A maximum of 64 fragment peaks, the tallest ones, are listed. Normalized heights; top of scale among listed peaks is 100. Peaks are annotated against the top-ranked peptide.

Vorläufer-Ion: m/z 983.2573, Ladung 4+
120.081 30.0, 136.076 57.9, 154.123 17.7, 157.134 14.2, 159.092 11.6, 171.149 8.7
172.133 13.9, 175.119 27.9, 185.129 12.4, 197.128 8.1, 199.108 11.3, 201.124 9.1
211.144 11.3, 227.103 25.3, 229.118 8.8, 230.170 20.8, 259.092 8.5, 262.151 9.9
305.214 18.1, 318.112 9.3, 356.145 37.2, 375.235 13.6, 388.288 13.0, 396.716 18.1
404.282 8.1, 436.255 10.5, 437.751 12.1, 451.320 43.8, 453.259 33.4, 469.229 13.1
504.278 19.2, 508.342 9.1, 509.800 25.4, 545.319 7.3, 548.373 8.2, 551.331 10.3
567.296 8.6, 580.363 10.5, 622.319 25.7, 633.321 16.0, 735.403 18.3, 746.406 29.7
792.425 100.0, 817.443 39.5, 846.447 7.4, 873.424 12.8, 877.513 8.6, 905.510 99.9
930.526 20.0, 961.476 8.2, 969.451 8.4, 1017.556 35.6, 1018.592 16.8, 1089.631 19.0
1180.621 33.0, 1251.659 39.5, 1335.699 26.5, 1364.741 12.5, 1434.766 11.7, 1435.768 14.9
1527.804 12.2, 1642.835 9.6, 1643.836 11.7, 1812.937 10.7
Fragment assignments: 175.119 [y1]; 262.151 [y2]; 375.235 [y3]; 504.278 [y4]; 633.321 [y5]; 746.406 [y6]; 817.443 [y7]; 930.526 [y8]; 1017.556 [y9]; 1180.621 [y10]; 1251.659 [y11]; 1364.741 [y12]; 1527.804 [y13]; 1642.835 [y14]; 1812.937 [y16]; 436.255 [b1]; 622.319 [b3]; 735.403 [b4]; 792.425 [b5]; 905.510 [b6]; 1018.592 [b7]; 1089.631 [b8]; 1335.699 [b10]; 1434.766 [b11]; 877.513 [a6]; 157.134 [internal LA-CO]; 185.129 [internal LA]; 197.128 [internal VP]; 199.108 [internal PE-CO]; 201.124 [internal LS]; 227.103 [internal PE]; 229.118 [internal LD]; 259.092 [internal EE]; 318.112 [internal AMD]; 356.145 [internal PEE]; 469.229 [internal PEEL]; 136.076 [immonium Y]; 305.214 [tag ion]; 1435.768 [b11 isotope]; 1643.836 [y14 isotope]
Candidate peptides: {"[TMTpro]-MGELGLLAMDVPEELSGAGLDYLAYSIALEEISR": "very strong, 99%"}
Formula: C168[13C]7H282N38[15N]2O57S2
Precursor error: -0.3 ppm
Matched intensity: 72%
Cleavages seen: 24 of 33
Protein: Short-chain specific acyl-CoA dehydrogenase, mitochondrial (Acads, Q07417)
Residues: 74-107
Taxon: Mus musculus
Neutral mass: 3929.000 Da
Order not fixed by the main ion series: G2-E3, M9-D10, P12-A18, G19-L20

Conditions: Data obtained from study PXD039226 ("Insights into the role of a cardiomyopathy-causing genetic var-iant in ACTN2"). Source species: Mus musculus. The study asks how the cardiomyopathy-causing Actn2 p.Met228Thr missense variant affects the developing heart, using homozygous mouse embryos, which die before birth. Ventricles from wild-type and homozygous E15.5 embryos (6 per group) were compared by TMT-labelled quantitative proteomics, multiplexed in a single run. Cleavage enzyme: trypsin. The data come from Q Exactive HF.